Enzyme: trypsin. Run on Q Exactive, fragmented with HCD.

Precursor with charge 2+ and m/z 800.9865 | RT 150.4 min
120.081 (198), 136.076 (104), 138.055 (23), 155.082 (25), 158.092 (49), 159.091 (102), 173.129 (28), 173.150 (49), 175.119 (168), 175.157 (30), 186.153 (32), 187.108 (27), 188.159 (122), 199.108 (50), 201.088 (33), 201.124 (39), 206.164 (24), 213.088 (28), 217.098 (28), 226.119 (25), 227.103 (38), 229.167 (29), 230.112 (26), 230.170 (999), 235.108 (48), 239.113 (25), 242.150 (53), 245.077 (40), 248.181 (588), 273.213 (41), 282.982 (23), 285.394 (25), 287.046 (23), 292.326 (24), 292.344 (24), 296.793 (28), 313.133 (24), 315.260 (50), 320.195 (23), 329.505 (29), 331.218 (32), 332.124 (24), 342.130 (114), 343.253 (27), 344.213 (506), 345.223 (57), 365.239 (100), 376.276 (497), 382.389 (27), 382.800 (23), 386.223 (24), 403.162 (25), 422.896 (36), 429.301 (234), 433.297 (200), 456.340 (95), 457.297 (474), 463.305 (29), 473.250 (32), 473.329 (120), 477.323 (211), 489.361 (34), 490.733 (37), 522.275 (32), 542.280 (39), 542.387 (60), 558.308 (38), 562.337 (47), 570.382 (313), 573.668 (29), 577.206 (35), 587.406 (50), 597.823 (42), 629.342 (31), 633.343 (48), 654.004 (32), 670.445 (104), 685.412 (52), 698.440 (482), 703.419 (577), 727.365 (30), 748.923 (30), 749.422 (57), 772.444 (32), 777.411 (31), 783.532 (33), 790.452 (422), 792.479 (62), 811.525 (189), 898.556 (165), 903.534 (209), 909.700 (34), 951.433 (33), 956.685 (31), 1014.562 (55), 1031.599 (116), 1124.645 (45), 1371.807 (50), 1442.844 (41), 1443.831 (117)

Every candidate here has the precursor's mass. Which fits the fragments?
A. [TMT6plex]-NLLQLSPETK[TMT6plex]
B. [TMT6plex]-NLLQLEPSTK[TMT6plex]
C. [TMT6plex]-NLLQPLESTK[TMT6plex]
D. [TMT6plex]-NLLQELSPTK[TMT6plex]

[TMT6plex]-NLLQLSPETK[TMT6plex], listed as A.

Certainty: very strong
Fragment ions:
m/z 173.129: int LS-CO
m/z 199.108: int PE-CO
m/z 201.124: int LS
m/z 227.103: int PE
m/z 230.170: whole tag
m/z 242.150: int LQ
m/z 344.213: b1
m/z 376.276: y1
m/z 429.301: a2
m/z 457.297: b2
m/z 477.323: y2
m/z 542.387: a3
m/z 570.382: b3
m/z 670.445: a4
m/z 685.412: y4-H2O
m/z 698.440: b4
m/z 703.419: y4
m/z 772.444: y5-H2O
m/z 783.532: a5
m/z 790.452: y5
m/z 792.479: prec-NH3(2+)
m/z 811.525: b5
m/z 898.556: b6
m/z 903.534: y6
m/z 1014.562: y7-NH3
m/z 1031.599: y7
m/z 1124.645: b8